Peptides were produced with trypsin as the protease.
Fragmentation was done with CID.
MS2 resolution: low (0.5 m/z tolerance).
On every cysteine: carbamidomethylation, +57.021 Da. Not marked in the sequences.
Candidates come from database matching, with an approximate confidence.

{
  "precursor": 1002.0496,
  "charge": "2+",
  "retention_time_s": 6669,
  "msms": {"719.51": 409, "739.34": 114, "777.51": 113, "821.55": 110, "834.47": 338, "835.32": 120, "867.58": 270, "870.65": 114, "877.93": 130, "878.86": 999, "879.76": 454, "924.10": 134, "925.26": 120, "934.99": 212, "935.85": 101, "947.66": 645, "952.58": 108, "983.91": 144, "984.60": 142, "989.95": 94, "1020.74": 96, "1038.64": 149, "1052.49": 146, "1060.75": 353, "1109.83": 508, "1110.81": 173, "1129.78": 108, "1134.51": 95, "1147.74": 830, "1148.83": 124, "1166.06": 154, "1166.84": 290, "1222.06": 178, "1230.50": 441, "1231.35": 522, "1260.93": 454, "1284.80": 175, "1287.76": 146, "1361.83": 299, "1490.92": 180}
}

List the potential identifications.
VGLNEETLSILDTEITKK
Match probability: 0.99
Not ruled out: none

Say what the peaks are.
719.51	y6
834.47	y7
835.32	y7 isotope
867.58	y15^2
924.10	y16^2
947.66	y8
952.58	y17^2
1038.64	b10-H2O
1060.75	y9
1129.78	y10-H2O
1147.74	y10
1148.83	y10 isotope
1260.93	y11
1284.80	b12
1361.83	y12
1490.92	y13

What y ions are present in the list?
y6, y7, y8, y9, y10, y11, y12, y13, y15, y16 and y17.

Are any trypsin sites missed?
Uncut after K17; total 1.